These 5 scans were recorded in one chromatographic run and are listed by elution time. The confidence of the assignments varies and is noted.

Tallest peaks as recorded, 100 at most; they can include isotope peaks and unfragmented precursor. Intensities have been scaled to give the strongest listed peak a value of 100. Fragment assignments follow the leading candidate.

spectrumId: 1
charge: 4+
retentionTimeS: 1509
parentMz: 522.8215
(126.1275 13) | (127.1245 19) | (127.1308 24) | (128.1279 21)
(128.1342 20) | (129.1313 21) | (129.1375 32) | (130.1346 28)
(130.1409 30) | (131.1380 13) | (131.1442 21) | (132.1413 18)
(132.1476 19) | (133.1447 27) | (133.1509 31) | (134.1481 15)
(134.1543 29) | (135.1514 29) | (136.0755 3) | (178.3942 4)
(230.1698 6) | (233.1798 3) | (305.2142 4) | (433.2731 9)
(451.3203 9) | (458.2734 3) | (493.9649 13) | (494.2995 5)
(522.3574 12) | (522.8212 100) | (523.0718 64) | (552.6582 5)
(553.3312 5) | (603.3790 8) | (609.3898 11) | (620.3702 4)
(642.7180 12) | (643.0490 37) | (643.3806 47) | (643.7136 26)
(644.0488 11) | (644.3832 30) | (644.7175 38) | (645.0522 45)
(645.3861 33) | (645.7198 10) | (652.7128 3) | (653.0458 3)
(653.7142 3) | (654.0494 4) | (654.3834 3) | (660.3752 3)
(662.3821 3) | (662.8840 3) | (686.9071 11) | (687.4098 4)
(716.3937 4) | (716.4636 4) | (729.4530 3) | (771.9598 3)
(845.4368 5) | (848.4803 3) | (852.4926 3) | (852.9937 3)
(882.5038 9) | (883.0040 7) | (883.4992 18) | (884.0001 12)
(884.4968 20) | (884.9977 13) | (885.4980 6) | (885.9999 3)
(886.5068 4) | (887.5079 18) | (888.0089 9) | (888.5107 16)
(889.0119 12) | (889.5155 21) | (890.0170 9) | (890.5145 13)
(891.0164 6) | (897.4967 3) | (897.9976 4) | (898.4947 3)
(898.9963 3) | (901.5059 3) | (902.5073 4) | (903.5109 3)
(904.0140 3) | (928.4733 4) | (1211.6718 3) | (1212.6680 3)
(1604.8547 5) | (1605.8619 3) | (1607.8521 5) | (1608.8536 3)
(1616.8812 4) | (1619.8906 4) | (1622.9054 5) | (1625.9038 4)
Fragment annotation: none made
Best match: unknown

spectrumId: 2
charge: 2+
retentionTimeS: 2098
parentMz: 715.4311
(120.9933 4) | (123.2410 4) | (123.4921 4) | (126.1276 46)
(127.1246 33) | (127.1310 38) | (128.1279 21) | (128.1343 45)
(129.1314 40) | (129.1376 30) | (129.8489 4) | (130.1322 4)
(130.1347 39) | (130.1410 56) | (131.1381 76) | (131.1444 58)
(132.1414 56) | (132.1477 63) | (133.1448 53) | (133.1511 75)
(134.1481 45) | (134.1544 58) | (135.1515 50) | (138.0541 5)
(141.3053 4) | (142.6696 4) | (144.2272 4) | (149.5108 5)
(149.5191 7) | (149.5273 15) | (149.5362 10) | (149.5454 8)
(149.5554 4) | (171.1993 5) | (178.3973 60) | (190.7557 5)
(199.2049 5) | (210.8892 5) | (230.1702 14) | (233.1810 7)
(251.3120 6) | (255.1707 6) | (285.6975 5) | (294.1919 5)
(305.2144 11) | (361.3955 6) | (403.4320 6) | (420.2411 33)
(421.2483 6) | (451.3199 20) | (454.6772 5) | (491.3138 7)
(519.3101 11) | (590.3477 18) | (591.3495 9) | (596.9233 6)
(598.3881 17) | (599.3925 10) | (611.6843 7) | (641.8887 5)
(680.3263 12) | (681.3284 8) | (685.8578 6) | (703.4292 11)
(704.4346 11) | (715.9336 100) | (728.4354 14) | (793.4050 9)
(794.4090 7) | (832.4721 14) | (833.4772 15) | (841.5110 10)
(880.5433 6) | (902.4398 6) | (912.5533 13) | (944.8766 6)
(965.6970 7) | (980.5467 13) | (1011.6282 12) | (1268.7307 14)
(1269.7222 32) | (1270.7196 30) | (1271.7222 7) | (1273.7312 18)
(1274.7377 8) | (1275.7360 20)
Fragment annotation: 451.3199 y1, 598.3881 y2, 420.2411 b1, 519.3101 b2, 590.3477 b3, 703.4292 b4, 832.4721 b5, 491.3138 a2, 305.2144 intact tag, 126.1276 tag reporter, 127.1246 tag reporter, 127.1310 tag reporter, 128.1279 tag reporter, 128.1343 tag reporter, 129.1314 tag reporter, 129.1376 tag reporter, 130.1322 tag reporter, 130.1347 tag reporter, 130.1410 tag reporter, 131.1381 tag reporter, 131.1444 tag reporter, 132.1414 tag reporter, 132.1477 tag reporter, 133.1448 tag reporter, 133.1511 tag reporter, 134.1481 tag reporter, 134.1544 tag reporter, 135.1515 tag reporter, 421.2483 b1 iso1, 591.3495 b3 iso1, 599.3925 y2 iso1, 833.4772 b5 iso1
Best match: [TMTpro]-DVALEFK[TMTpro]
Estimated confidence: favoured, 80%

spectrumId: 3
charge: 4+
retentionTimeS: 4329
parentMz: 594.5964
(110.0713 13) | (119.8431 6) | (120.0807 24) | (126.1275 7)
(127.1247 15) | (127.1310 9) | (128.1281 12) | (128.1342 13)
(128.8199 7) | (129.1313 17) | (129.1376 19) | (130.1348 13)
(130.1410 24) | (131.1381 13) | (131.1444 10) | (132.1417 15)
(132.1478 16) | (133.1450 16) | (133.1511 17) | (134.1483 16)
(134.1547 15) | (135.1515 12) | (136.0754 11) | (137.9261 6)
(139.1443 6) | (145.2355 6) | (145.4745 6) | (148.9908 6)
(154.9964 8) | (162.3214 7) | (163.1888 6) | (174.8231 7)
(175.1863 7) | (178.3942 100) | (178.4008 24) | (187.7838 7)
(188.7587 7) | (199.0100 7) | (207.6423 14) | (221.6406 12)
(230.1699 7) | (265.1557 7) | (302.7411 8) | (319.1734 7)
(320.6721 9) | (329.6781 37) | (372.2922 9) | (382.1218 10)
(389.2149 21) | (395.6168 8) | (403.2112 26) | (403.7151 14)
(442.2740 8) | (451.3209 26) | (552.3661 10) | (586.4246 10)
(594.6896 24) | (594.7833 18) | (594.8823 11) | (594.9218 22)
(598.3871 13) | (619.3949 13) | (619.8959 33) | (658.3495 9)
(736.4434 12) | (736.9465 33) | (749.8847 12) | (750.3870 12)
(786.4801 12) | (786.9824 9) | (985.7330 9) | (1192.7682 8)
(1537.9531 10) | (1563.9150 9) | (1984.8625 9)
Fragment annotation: none made
Best match: no peptide assigned

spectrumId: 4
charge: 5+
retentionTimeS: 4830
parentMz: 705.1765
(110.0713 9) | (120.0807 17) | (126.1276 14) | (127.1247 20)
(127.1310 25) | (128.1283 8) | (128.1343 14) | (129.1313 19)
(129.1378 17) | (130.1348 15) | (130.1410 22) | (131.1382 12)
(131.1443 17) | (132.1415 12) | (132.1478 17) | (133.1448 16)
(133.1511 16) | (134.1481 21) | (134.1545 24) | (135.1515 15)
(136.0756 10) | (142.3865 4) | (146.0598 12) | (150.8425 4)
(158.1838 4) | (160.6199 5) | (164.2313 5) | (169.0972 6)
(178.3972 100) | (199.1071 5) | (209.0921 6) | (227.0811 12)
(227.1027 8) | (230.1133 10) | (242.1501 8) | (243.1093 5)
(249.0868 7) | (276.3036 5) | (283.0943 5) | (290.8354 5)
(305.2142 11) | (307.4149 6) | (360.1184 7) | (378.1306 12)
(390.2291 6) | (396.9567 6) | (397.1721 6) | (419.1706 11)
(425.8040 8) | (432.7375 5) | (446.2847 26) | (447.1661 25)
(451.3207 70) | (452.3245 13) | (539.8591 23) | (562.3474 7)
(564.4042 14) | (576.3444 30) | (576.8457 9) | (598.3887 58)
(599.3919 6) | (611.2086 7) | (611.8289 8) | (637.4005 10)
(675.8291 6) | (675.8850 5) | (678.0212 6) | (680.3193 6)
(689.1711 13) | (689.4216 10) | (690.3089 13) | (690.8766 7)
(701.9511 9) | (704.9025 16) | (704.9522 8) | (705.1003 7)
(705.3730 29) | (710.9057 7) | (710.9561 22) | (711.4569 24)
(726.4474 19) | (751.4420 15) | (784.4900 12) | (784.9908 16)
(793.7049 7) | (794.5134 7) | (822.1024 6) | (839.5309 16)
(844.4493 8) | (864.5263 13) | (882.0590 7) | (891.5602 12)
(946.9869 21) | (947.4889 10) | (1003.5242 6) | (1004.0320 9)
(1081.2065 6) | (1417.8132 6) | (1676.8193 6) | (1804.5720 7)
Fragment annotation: none made
Best match: not identified

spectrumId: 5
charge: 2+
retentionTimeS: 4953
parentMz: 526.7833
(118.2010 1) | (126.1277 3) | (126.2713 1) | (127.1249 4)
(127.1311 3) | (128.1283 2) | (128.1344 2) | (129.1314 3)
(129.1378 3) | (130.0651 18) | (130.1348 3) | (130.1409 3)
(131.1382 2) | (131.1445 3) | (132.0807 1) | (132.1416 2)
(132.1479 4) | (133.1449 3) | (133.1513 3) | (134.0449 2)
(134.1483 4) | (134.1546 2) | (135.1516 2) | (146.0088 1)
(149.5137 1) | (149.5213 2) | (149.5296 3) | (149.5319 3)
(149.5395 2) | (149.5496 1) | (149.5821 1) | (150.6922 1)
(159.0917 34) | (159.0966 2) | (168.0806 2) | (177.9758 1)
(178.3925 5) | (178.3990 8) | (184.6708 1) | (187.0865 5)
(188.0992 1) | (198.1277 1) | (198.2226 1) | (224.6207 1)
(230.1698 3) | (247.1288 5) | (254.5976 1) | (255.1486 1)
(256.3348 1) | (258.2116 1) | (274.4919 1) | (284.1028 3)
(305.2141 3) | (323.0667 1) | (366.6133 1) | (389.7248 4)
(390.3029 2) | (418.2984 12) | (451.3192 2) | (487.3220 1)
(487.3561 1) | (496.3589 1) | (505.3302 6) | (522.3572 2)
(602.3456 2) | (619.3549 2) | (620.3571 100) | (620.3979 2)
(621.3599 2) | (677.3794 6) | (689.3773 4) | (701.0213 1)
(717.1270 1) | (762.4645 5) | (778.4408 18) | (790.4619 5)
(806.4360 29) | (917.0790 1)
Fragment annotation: none made
Best match: none found

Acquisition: The sample under study is from Saccharomyces cerevisiae. Sample conditions: strain: W303; material: cells; genotype: wild type; medium: YEPD (yeast extract, peptone, glucose); method: TMT isobaric labelling. Proteolysis: trypsin. Fragmentation by HCD.